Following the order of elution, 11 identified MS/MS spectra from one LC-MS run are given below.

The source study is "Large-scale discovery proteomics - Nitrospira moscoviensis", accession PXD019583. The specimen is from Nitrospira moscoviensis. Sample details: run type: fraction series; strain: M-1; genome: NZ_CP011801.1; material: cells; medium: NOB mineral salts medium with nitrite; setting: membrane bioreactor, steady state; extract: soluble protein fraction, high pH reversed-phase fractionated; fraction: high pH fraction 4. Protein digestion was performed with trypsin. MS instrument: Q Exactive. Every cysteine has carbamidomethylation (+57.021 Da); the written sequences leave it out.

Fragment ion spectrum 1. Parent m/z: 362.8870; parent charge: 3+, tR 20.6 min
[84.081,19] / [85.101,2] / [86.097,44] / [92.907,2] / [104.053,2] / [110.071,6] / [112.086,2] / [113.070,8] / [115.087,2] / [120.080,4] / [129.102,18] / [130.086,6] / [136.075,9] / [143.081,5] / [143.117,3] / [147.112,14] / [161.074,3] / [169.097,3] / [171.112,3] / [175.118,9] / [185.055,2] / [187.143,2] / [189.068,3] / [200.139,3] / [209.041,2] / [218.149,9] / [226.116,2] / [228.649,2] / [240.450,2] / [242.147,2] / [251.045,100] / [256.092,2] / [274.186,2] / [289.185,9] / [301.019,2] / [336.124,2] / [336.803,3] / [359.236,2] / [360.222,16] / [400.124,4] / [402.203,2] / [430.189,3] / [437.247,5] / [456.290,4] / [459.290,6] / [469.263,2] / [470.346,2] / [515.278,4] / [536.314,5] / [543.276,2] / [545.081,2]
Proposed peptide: IKDSALVAAAK (firm, 99%)
Molecular formula: C48H87N13O15 | Error: -4.9 ppm | Cleavages seen: 6 of 10 | Protein's organism: Nitrospira moscoviensis
Assigned peaks:
[84.081,19] [imm. K-NH3] / [85.101,2] [?] / [86.097,44] [imm. L/I] / [92.907,2] [?] / [104.053,2] [?] / [110.071,6] [?] / [112.086,2] [?] / [113.070,8] [?] / [115.087,2] [?] / [120.080,4] [?] / [129.102,18] [y1-H2O] / [130.086,6] [y1-NH3] / [136.075,9] [?] / [143.081,5] [?] / [143.117,3] [?] / [147.112,14] [y1] / [161.074,3] [?] / [169.097,3] [?] / [171.112,3] [?] / [175.118,9] [?] / [185.055,2] [?] / [187.143,2] [?] / [189.068,3] [?] / [200.139,3] [y2-H2O] / [209.041,2] [?] / [218.149,9] [y2] / [226.116,2] [?] / [228.649,2] [?] / [240.450,2] [?] / [242.147,2] [internal VAA] / [251.045,100] [?] / [256.092,2] [?] / [274.186,2] [?] / [289.185,9] [y3] / [301.019,2] [?] / [336.124,2] [?] / [336.803,3] [?] / [359.236,2] [?] / [360.222,16] [y4] / [400.124,4] [?] / [402.203,2] [?] / [430.189,3] [?] / [437.247,5] [?] / [456.290,4] [?] / [459.290,6] [y5] / [469.263,2] [?] / [470.346,2] [?] / [515.278,4] [b5] / [536.314,5] [?] / [543.276,2] [?] / [545.081,2] [?]

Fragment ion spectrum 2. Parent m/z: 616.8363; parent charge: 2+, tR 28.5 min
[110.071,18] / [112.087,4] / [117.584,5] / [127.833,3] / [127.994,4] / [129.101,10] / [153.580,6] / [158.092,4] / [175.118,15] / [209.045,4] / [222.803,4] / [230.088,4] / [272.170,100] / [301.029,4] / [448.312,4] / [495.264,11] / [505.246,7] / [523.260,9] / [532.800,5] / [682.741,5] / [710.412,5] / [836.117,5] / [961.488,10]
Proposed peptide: SVAAGHPLIDPR (good, 90%)
Molecular formula: C54H89N17O16 | Error: -7.5 ppm | Cleavages seen: 3 of 11 | Protein's organism: Nitrospira moscoviensis
Assigned peaks:
[110.071,18] [imm. H] / [112.087,4] [imm. R-NH3] / [117.584,5] [?] / [127.833,3] [?] / [127.994,4] [?] / [129.101,10] [?] / [153.580,6] [?] / [158.092,4] [y1-NH3] / [175.118,15] [y1] / [209.045,4] [?] / [222.803,4] [?] / [230.088,4] [?] / [272.170,100] [y2] / [301.029,4] [?] / [448.312,4] [?] / [495.264,11] [a6] / [505.246,7] [b6-H2O] / [523.260,9] [b6] / [532.800,5] [?] / [682.741,5] [?] / [710.412,5] [y6] / [836.117,5] [?] / [961.488,10] [?]

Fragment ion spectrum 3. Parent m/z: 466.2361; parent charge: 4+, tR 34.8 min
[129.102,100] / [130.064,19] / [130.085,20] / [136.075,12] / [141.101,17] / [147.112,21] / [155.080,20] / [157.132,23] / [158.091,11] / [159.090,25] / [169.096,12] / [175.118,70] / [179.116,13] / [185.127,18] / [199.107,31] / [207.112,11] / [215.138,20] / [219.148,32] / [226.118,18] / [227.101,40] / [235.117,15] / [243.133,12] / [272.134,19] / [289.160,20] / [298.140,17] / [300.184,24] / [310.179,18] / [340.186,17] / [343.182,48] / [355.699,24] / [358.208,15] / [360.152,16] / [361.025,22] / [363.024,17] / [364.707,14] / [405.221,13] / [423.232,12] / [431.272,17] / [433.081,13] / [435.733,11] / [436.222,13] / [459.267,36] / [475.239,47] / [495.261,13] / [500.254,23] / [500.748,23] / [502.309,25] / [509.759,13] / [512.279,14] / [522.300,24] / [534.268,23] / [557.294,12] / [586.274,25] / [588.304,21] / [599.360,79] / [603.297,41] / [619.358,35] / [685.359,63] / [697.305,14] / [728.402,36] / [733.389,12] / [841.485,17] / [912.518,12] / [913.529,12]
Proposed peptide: QAAKPHSPAELEQWNR (good, 90%)
Molecular formula: C81H124N26O25 | Error: -4.2 ppm | Cleavages seen: 4 of 15 | Protein's organism: Nitrospira moscoviensis
Assigned peaks:
[129.102,100] [?] / [130.064,19] [?] / [130.085,20] [?] / [136.075,12] [?] / [141.101,17] [?] / [147.112,21] [?] / [155.080,20] [?] / [157.132,23] [?] / [158.091,11] [y1-NH3] / [159.090,25] [imm. W] / [169.096,12] [?] / [175.118,70] [y1] / [179.116,13] [?] / [185.127,18] [?] / [199.107,31] [?] / [207.112,11] [?] / [215.138,20] [?] / [219.148,32] [?] / [226.118,18] [?] / [227.101,40] [?] / [235.117,15] [?] / [243.133,12] [?] / [272.134,19] [y2-NH3] / [289.160,20] [y2] / [298.140,17] [internal PAE] / [300.184,24] [?] / [310.179,18] [?] / [340.186,17] [?] / [343.182,48] [?] / [355.699,24] [?] / [358.208,15] [?] / [360.152,16] [?] / [361.025,22] [?] / [363.024,17] [?] / [364.707,14] [?] / [405.221,13] [?] / [423.232,12] [?] / [431.272,17] [?] / [433.081,13] [?] / [435.733,11] [b9-H2O(2+)] / [436.222,13] [b9-NH3(2+)] / [459.267,36] [?] / [475.239,47] [y3] / [495.261,13] [?] / [500.254,23] [b10-H2O(2+)] / [500.748,23] [b10-NH3(2+)] / [502.309,25] [?] / [509.759,13] [?] / [512.279,14] [?] / [522.300,24] [?] / [534.268,23] [?] / [557.294,12] [b11-NH3(2+)] / [586.274,25] [y4-NH3] / [588.304,21] [?] / [599.360,79] [?] / [603.297,41] [y4] / [619.358,35] [?] / [685.359,63] [b13-H2O(2+)] / [697.305,14] [?] / [728.402,36] [?] / [733.389,12] [?] / [841.485,17] [?] / [912.518,12] [?] / [913.529,12] [?]
Probably co-isolated: TKQPGPPELAIEPAAGKR (4+, m/z 465.76): b3 (358.208) | y4 (431.272) | y5 (502.309) | b5 (512.279) | y6 (599.360) | y7 (728.402) | y8 (841.485)

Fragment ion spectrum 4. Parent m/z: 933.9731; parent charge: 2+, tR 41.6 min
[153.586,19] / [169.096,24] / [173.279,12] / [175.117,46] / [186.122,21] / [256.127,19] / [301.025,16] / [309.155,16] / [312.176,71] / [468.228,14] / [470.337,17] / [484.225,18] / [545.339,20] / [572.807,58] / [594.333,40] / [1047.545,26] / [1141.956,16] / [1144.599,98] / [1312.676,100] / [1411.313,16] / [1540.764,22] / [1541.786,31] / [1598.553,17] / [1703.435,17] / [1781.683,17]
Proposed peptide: APASPMPAPPPASTPPPQR (good, 90%)
Molecular formula: C83H131N23O24S | Error: -7.6 ppm | Cleavages seen: 7 of 18 | Protein's organism: Nitrospira moscoviensis
Assigned peaks:
[153.586,19] [?] / [169.096,24] [b2] / [173.279,12] [?] / [175.117,46] [y1] / [186.122,21] [?] / [256.127,19] [internal PAS] / [301.025,16] [?] / [309.155,16] [b4-H2O] / [312.176,71] [?] / [468.228,14] [?] / [470.337,17] [?] / [484.225,18] [?] / [545.339,20] [?] / [572.807,58] [y11(2+)] / [594.333,40] [y5] / [1047.545,26] [y10] / [1141.956,16] [?] / [1144.599,98] [y11] / [1312.676,100] [y13] / [1411.313,16] [?] / [1540.764,22] [y15] / [1541.786,31] [?] / [1598.553,17] [?] / [1703.435,17] [?] / [1781.683,17] [?]

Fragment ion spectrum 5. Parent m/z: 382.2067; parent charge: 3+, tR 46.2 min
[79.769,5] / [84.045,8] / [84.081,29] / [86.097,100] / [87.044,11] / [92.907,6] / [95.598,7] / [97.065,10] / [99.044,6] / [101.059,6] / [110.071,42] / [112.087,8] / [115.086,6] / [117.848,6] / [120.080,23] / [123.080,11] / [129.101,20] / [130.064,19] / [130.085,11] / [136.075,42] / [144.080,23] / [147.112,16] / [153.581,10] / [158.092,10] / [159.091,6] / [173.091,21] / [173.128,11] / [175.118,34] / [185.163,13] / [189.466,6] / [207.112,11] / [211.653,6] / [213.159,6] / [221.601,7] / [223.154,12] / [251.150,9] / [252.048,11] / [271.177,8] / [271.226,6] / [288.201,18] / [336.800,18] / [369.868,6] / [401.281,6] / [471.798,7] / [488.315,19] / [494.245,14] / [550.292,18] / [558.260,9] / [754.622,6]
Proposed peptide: HIDGYASLLR (firm, 99%)
Molecular formula: C51H81N15O15 | Error: -4.7 ppm | Cleavages seen: 5 of 9 | Protein's organism: Nitrospira moscoviensis
Assigned peaks:
[79.769,5] [?] / [84.045,8] [?] / [84.081,29] [?] / [86.097,100] [imm. L/I] / [87.044,11] [?] / [92.907,6] [?] / [95.598,7] [?] / [97.065,10] [?] / [99.044,6] [?] / [101.059,6] [?] / [110.071,42] [imm. H] / [112.087,8] [imm. R-NH3] / [115.086,6] [?] / [117.848,6] [?] / [120.080,23] [?] / [123.080,11] [?] / [129.101,20] [?] / [130.064,19] [?] / [130.085,11] [?] / [136.075,42] [imm. Y] / [144.080,23] [?] / [147.112,16] [?] / [153.581,10] [?] / [158.092,10] [y1-NH3] / [159.091,6] [?] / [173.091,21] [?] / [173.128,11] [?] / [175.118,34] [y1] / [185.163,13] [?] / [189.466,6] [?] / [207.112,11] [?] / [211.653,6] [?] / [213.159,6] [?] / [221.601,7] [?] / [223.154,12] [a2] / [251.150,9] [b2] / [252.048,11] [?] / [271.177,8] [y2-NH3] / [271.226,6] [?] / [288.201,18] [y2] / [336.800,18] [?] / [369.868,6] [?] / [401.281,6] [y3] / [471.798,7] [?] / [488.315,19] [y4] / [494.245,14] [?] / [550.292,18] [?] / [558.260,9] [?] / [754.622,6] [?]

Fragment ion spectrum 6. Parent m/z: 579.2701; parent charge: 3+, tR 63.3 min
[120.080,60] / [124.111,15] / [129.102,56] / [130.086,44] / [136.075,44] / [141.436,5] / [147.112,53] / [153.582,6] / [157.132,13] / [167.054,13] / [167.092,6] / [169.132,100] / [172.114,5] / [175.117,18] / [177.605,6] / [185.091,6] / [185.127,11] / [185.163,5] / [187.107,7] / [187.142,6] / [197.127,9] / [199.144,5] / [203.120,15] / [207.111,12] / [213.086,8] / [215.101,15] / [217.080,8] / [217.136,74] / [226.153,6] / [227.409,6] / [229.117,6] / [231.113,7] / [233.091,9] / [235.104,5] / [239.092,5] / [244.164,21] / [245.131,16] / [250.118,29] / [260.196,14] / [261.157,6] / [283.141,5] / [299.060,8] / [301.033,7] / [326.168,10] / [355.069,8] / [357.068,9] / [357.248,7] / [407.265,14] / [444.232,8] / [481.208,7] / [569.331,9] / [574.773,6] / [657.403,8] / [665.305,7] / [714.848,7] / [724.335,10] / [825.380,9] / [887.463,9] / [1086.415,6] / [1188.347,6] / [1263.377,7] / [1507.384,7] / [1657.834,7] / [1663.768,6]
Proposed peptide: IMVDENM[Oxidation]HDIDFLK (good, 90%)
Molecular formula: C75H118N18O25S2 | Error: -4.2 ppm | Cleavages seen: 6 of 13 | Protein's organism: Nitrospira moscoviensis
Assigned peaks:
[120.080,60] [imm. F] / [124.111,15] [?] / [129.102,56] [y1-H2O] / [130.086,44] [y1-NH3] / [136.075,44] [?] / [141.436,5] [?] / [147.112,53] [y1] / [153.582,6] [?] / [157.132,13] [?] / [167.054,13] [?] / [167.092,6] [?] / [169.132,100] [?] / [172.114,5] [?] / [175.117,18] [?] / [177.605,6] [?] / [185.091,6] [?] / [185.127,11] [?] / [185.163,5] [?] / [187.107,7] [?] / [187.142,6] [?] / [197.127,9] [?] / [199.144,5] [?] / [203.120,15] [?] / [207.111,12] [?] / [213.086,8] [?] / [215.101,15] [?] / [217.080,8] [?] / [217.136,74] [a2] / [226.153,6] [?] / [227.409,6] [?] / [229.117,6] [?] / [231.113,7] [?] / [233.091,9] [?] / [235.104,5] [?] / [239.092,5] [?] / [244.164,21] [?] / [245.131,16] [b2] / [250.118,29] [?] / [260.196,14] [y2] / [261.157,6] [?] / [283.141,5] [?] / [299.060,8] [?] / [301.033,7] [?] / [326.168,10] [?] / [355.069,8] [?] / [357.068,9] [?] / [357.248,7] [?] / [407.265,14] [y3] / [444.232,8] [y7(2+)] / [481.208,7] [?] / [569.331,9] [?] / [574.773,6] [y9(2+)] / [657.403,8] [?] / [665.305,7] [?] / [714.848,7] [?] / [724.335,10] [?] / [825.380,9] [?] / [887.463,9] [y7] / [1086.415,6] [?] / [1188.347,6] [?] / [1263.377,7] [?] / [1507.384,7] [?] / [1657.834,7] [?] / [1663.768,6] [?]

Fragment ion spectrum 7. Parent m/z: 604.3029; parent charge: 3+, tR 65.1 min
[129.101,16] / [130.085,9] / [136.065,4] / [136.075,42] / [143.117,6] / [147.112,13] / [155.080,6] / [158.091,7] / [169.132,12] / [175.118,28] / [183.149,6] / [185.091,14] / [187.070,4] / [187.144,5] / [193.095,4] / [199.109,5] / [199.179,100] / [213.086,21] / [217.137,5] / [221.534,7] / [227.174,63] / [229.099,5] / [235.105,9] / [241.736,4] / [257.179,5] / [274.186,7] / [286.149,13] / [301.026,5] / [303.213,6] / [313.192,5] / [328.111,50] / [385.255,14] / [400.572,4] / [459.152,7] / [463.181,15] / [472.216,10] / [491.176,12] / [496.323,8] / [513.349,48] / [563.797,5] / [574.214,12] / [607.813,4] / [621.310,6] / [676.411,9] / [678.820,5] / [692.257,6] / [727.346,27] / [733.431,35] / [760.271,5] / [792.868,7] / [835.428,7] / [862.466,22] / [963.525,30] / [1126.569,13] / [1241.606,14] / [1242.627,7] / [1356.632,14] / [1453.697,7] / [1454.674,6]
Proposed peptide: ILMPDDYTEGYPLRK (firm, 99%)
Molecular formula: C82H127N19O25S | Error: -5.7 ppm | Cleavages seen: 12 of 14 | Protein's organism: Nitrospira moscoviensis
Assigned peaks:
[129.101,16] [y1-H2O] / [130.085,9] [y1-NH3] / [136.065,4] [?] / [136.075,42] [imm. Y] / [143.117,6] [?] / [147.112,13] [y1] / [155.080,6] [?] / [158.091,7] [?] / [169.132,12] [?] / [175.118,28] [?] / [183.149,6] [?] / [185.091,14] [internal PD-CO] / [187.070,4] [internal EG] / [187.144,5] [?] / [193.095,4] [?] / [199.109,5] [?] / [199.179,100] [a2] / [213.086,21] [internal PD] / [217.137,5] [?] / [221.534,7] [?] / [227.174,63] [b2] / [229.099,5] [internal MP] / [235.105,9] [?] / [241.736,4] [?] / [257.179,5] [y4(2+)] / [274.186,7] [?] / [286.149,13] [?] / [301.026,5] [?] / [303.213,6] [y2] / [313.192,5] [?] / [328.111,50] [internal PDD] / [385.255,14] [?] / [400.572,4] [?] / [459.152,7] [internal MPDD] / [463.181,15] [?] / [472.216,10] [?] / [491.176,12] [internal PDDY] / [496.323,8] [y4-NH3] / [513.349,48] [y4] / [563.797,5] [y9(2+)] / [574.214,12] [?] / [607.813,4] [?] / [621.310,6] [y10(2+)] / [676.411,9] [y5] / [678.820,5] [y11(2+)] / [692.257,6] [?] / [727.346,27] [y12(2+)] / [733.431,35] [y6] / [760.271,5] [?] / [792.868,7] [y13(2+)] / [835.428,7] [?] / [862.466,22] [y7] / [963.525,30] [y8] / [1126.569,13] [y9] / [1241.606,14] [y10] / [1242.627,7] [?] / [1356.632,14] [y11] / [1453.697,7] [y12] / [1454.674,6] [?]

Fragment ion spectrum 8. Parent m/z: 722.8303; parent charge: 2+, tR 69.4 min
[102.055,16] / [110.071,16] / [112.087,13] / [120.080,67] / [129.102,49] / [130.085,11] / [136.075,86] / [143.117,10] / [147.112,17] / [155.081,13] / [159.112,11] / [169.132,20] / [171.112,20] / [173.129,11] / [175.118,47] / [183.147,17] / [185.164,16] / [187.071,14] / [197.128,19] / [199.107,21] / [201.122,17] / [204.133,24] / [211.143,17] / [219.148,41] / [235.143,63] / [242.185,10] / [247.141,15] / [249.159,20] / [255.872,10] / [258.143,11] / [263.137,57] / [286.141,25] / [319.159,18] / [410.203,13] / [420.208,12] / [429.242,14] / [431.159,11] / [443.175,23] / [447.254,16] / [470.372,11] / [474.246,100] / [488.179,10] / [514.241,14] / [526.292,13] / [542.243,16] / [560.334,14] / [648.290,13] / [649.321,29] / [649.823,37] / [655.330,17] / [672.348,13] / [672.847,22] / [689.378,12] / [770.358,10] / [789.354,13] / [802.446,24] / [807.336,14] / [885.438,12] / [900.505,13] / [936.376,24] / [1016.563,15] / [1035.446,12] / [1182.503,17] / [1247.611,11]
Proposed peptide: YVFVESMDPAMR (firm, 99%)
Molecular formula: C64H97N15O19S2 | Error: -4.6 ppm | Cleavages seen: 6 of 11 | Protein's organism: Nitrospira moscoviensis
Assigned peaks:
[102.055,16] [imm. E] / [110.071,16] [?] / [112.087,13] [imm. R-NH3] / [120.080,67] [imm. F] / [129.102,49] [?] / [130.085,11] [?] / [136.075,86] [imm. Y] / [143.117,10] [?] / [147.112,17] [?] / [155.081,13] [?] / [159.112,11] [?] / [169.132,20] [?] / [171.112,20] [?] / [173.129,11] [?] / [175.118,47] [y1] / [183.147,17] [?] / [185.164,16] [?] / [187.071,14] [?] / [197.128,19] [?] / [199.107,21] [?] / [201.122,17] [?] / [204.133,24] [?] / [211.143,17] [?] / [219.148,41] [?] / [235.143,63] [a2] / [242.185,10] [?] / [247.141,15] [?] / [249.159,20] [?] / [255.872,10] [?] / [258.143,11] [?] / [263.137,57] [b2] / [286.141,25] [?] / [319.159,18] [?] / [410.203,13] [b3] / [420.208,12] [?] / [429.242,14] [?] / [431.159,11] [?] / [443.175,23] [?] / [447.254,16] [?] / [470.372,11] [?] / [474.246,100] [y4] / [488.179,10] [?] / [514.241,14] [?] / [526.292,13] [?] / [542.243,16] [?] / [560.334,14] [?] / [648.290,13] [?] / [649.321,29] [?] / [649.823,37] [?] / [655.330,17] [?] / [672.348,13] [?] / [672.847,22] [?] / [689.378,12] [?] / [770.358,10] [?] / [789.354,13] [?] / [802.446,24] [?] / [807.336,14] [y7] / [885.438,12] [?] / [900.505,13] [?] / [936.376,24] [y8] / [1016.563,15] [?] / [1035.446,12] [y9] / [1182.503,17] [y10] / [1247.611,11] [?]

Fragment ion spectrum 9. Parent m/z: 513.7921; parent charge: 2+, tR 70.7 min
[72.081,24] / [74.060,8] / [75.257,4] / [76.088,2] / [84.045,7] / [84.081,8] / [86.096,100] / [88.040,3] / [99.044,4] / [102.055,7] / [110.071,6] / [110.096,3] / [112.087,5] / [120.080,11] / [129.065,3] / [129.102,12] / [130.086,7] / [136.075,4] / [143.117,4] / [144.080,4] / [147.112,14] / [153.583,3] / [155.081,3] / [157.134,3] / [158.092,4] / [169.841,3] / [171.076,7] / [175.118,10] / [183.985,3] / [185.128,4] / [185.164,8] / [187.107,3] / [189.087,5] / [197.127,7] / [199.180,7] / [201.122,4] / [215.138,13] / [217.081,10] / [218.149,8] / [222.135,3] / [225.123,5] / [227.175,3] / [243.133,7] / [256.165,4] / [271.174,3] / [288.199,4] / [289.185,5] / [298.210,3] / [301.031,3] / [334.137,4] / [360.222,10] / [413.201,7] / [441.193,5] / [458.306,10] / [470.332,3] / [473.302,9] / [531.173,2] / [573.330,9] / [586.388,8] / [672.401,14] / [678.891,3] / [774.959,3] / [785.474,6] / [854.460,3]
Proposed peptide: [Gln->pyro-Glu]-QTDLLIAAAK (firm, 99%)
Molecular formula: C46H79N11O15 | Error: -5.9 ppm | Cleavages seen: 6 of 9 | Protein's organism: Nitrospira moscoviensis
Assigned peaks:
[72.081,24] [?] / [74.060,8] [imm. T] / [75.257,4] [?] / [76.088,2] [?] / [84.045,7] [a1] / [84.081,8] [imm. K-NH3] / [86.096,100] [imm. L/I] / [88.040,3] [imm. D] / [99.044,4] [?] / [102.055,7] [?] / [110.071,6] [?] / [110.096,3] [?] / [112.087,5] [?] / [120.080,11] [?] / [129.065,3] [?] / [129.102,12] [y1-H2O] / [130.086,7] [y1-NH3] / [136.075,4] [?] / [143.117,4] [?] / [144.080,4] [?] / [147.112,14] [y1] / [153.583,3] [?] / [155.081,3] [?] / [157.134,3] [?] / [158.092,4] [?] / [169.841,3] [?] / [171.076,7] [?] / [175.118,10] [?] / [183.985,3] [?] / [185.128,4] [?] / [185.164,8] [?] / [187.107,3] [?] / [189.087,5] [?] / [197.127,7] [?] / [199.180,7] [?] / [201.122,4] [y2-NH3] / [215.138,13] [?] / [217.081,10] [?] / [218.149,8] [y2] / [222.135,3] [?] / [225.123,5] [?] / [227.175,3] [?] / [243.133,7] [?] / [256.165,4] [internal IAA] / [271.174,3] [y3-H2O] / [288.199,4] [?] / [289.185,5] [y3] / [298.210,3] [internal LIA] / [301.031,3] [?] / [334.137,4] [?] / [360.222,10] [y4] / [413.201,7] [a4] / [441.193,5] [b4] / [458.306,10] [?] / [470.332,3] [?] / [473.302,9] [y5] / [531.173,2] [?] / [573.330,9] [?] / [586.388,8] [y6] / [672.401,14] [?] / [678.891,3] [?] / [774.959,3] [?] / [785.474,6] [?] / [854.460,3] [?]

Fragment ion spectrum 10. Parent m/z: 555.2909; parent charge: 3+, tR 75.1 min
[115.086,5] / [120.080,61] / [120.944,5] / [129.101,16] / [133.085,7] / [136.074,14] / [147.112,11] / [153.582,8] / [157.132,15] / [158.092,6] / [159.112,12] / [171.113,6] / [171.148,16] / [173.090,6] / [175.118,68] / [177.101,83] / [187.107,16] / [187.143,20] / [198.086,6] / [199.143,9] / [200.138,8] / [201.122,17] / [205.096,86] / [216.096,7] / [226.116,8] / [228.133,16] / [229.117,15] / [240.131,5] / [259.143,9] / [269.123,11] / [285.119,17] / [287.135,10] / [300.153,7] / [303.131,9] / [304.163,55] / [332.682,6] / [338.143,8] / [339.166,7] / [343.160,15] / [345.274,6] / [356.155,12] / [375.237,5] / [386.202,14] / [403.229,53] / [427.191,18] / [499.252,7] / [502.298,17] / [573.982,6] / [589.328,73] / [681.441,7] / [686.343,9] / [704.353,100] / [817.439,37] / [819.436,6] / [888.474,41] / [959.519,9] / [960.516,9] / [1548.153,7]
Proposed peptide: GFVVSGGTAALDSVVER (firm, 99%)
Molecular formula: C72H118N20O25 | Error: -4.1 ppm | Cleavages seen: 10 of 16 | Protein's organism: Nitrospira moscoviensis
Assigned peaks:
[115.086,5] [?] / [120.080,61] [imm. F] / [120.944,5] [?] / [129.101,16] [?] / [133.085,7] [?] / [136.074,14] [?] / [147.112,11] [?] / [153.582,8] [?] / [157.132,15] [?] / [158.092,6] [y1-NH3] / [159.112,12] [internal VS-CO] / [171.113,6] [?] / [171.148,16] [internal VV-CO] / [173.090,6] [internal TA] / [175.118,68] [y1] / [177.101,83] [a2] / [187.107,16] [internal VS] / [187.143,20] [?] / [198.086,6] [internal GGT-H2O] / [199.143,9] [internal VV] / [200.138,8] [?] / [201.122,17] [internal LD-CO] / [205.096,86] [b2] / [216.096,7] [internal GGT] / [226.116,8] [?] / [228.133,16] [?] / [229.117,15] [internal LD] / [240.131,5] [?] / [259.143,9] [?] / [269.123,11] [?] / [285.119,17] [?] / [287.135,10] [y2-NH3] / [300.153,7] [internal ALD] / [303.131,9] [internal SGGT] / [304.163,55] [b3] / [332.682,6] [?] / [338.143,8] [?] / [339.166,7] [?] / [343.160,15] [?] / [345.274,6] [?] / [356.155,12] [?] / [375.237,5] [a4] / [386.202,14] [y3-NH3] / [403.229,53] [b4] / [427.191,18] [?] / [499.252,7] [?] / [502.298,17] [y4] / [573.982,6] [?] / [589.328,73] [y5] / [681.441,7] [?] / [686.343,9] [y6-H2O] / [704.353,100] [y6] / [817.439,37] [y7] / [819.436,6] [?] / [888.474,41] [y8] / [959.519,9] [y9] / [960.516,9] [b11] / [1548.153,7] [?]

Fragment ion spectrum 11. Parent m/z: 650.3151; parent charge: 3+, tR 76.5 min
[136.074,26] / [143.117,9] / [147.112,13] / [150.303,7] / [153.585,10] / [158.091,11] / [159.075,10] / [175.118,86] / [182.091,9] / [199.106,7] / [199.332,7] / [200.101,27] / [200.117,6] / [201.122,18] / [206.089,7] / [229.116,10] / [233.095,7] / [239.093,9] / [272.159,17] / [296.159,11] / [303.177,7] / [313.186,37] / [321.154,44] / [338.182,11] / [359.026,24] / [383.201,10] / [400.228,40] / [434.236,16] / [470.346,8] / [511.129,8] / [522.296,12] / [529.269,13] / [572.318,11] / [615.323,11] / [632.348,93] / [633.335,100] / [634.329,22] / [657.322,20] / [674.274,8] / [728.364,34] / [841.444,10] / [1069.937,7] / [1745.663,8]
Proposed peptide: SALITACDEFLAQEPAGR (firm, 99%)
Molecular formula: C83H133N23O29S | Error: -6.4 ppm | Cleavages seen: 9 of 17 | Protein's organism: Nitrospira moscoviensis
Assigned peaks:
[136.074,26] [?] / [143.117,9] [?] / [147.112,13] [?] / [150.303,7] [?] / [153.585,10] [?] / [158.091,11] [y1-NH3] / [159.075,10] [b2] / [175.118,86] [y1] / [182.091,9] [?] / [199.106,7] [?] / [199.332,7] [?] / [200.101,27] [?] / [200.117,6] [?] / [201.122,18] [?] / [206.089,7] [?] / [229.116,10] [?] / [233.095,7] [?] / [239.093,9] [?] / [272.159,17] [b3] / [296.159,11] [?] / [303.177,7] [y3] / [313.186,37] [internal LAQ] / [321.154,44] [?] / [338.182,11] [?] / [359.026,24] [?] / [383.201,10] [y4-NH3] / [400.228,40] [y4] / [434.236,16] [?] / [470.346,8] [?] / [511.129,8] [?] / [522.296,12] [?] / [529.269,13] [y5] / [572.318,11] [?] / [615.323,11] [?] / [632.348,93] [?] / [633.335,100] [?] / [634.329,22] [?] / [657.322,20] [y6] / [674.274,8] [?] / [728.364,34] [y7] / [841.444,10] [y8] / [1069.937,7] [?] / [1745.663,8] [?]